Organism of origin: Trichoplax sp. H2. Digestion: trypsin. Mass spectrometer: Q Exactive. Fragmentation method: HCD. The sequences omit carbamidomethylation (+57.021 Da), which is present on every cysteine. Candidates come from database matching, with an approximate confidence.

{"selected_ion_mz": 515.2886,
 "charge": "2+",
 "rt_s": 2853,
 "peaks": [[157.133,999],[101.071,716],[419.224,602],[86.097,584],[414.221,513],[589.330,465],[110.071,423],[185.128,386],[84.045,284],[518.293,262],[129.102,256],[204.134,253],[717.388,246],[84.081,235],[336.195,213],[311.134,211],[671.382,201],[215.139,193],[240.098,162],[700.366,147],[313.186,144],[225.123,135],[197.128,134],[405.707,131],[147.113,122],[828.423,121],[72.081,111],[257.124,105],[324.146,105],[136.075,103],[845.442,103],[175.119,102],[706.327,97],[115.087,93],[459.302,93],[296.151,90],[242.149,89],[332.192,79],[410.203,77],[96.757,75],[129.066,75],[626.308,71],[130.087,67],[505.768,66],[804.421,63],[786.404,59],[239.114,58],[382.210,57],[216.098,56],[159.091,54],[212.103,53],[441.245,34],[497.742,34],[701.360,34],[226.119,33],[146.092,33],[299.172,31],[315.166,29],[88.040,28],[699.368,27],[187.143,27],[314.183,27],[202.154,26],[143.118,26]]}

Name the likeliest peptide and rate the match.
#1 ALQQAVSQGK, 0.99

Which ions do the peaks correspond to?
72.081 = immonium V; 84.045 = immonium Q-17; 84.081 = immonium K-17; 86.097 = immonium L/I; 101.071 = immonium Q; 129.102 = y1-18; 130.087 = y1-17; 147.113 = y1; 157.133 = a2; 185.128 = b2; 204.134 = y2; 216.098 = int SQ; 242.149 = int LQ; 257.124 = int QQ; 299.172 = int QAV; 313.186 = b3; 314.183 = y3-18; 315.166 = y3-17; 332.192 = y3; 414.221 = y8-18^2; 419.224 = y4; 441.245 = b4; 518.293 = y5; 589.330 = y6; 700.366 = y7-17; 717.388 = y7; 828.423 = y8-17; 845.442 = y8

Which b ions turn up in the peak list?
b2, b3 and b4.

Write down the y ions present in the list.
y1, y2, y3, y4, y5, y6, y7 and y8.